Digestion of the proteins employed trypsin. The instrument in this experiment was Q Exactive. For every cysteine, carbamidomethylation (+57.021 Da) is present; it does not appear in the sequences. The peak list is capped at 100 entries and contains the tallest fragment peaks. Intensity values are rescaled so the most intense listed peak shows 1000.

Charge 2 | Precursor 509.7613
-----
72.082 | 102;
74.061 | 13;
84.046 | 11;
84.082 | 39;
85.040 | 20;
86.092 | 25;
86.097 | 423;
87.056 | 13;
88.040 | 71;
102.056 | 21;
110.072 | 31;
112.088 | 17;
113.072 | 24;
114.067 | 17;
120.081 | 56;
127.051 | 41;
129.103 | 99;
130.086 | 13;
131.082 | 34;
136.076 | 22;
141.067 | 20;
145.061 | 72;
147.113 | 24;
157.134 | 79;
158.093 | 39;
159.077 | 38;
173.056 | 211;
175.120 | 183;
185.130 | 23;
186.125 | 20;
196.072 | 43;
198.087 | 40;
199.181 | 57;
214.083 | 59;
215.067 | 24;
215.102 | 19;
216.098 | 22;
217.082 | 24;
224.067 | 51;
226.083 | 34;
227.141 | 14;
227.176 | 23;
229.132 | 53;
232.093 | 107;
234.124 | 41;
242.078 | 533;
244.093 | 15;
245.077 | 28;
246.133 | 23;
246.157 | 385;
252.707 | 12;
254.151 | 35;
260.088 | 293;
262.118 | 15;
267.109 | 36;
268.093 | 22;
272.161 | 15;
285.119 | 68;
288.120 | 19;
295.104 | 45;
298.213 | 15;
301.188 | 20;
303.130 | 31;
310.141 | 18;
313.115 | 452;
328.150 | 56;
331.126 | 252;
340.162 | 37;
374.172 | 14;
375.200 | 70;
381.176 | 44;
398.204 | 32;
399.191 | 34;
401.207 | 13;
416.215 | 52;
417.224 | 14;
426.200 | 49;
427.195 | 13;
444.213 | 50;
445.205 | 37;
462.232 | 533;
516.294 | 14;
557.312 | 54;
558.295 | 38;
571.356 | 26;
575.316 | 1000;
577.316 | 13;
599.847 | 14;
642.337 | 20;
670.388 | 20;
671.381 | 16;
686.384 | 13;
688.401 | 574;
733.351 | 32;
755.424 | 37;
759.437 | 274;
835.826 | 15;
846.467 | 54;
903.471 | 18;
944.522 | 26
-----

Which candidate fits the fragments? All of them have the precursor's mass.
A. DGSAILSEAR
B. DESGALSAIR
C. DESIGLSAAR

A, that is, DGSAILSEAR. How many b and y ions does each candidate match? 12 for A, 2 for B and 3 for C.

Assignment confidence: firm, 99%
Fragment ions: y5 = 575.316; y6 = 688.401; b3-H2O = 242.078; y4 = 462.232; b4-H2O = 313.115; immonium L/I = 86.097; y2 = 246.157; b3 = 260.088; y7 = 759.437; b4 = 331.126; b2 = 173.056; y1 = 175.120; a3 = 232.093; internal-AI-CO = 157.134; a2 = 145.061; a1 = 88.040; y3 = 375.200; internal-IL-CO = 199.181; y8 = 846.467; y2-NH3 = 229.132; a5 = 416.215; b5 = 444.213; b5-H2O = 426.200; internal-GSA-H2O = 198.087; y1-NH3 = 158.093; y5-NH3 = 558.295; internal-SA = 159.077; y4-NH3 = 445.205; internal-SAI-H2O = 254.151; internal-SA-CO = 131.082; a4 = 303.130; internal-SE = 217.082; internal-IL = 227.176; internal-AI = 185.130; internal-GSA = 216.098; immonium E = 102.056; internal-SA-H2O = 141.067; y6-H2O = 670.388; internal-SEA = 288.120; immonium R-NH3 = 112.088; internal-SAI = 272.161; internal-AIL = 298.213; internal-LSEA = 401.207; immonium E-H2O = 84.046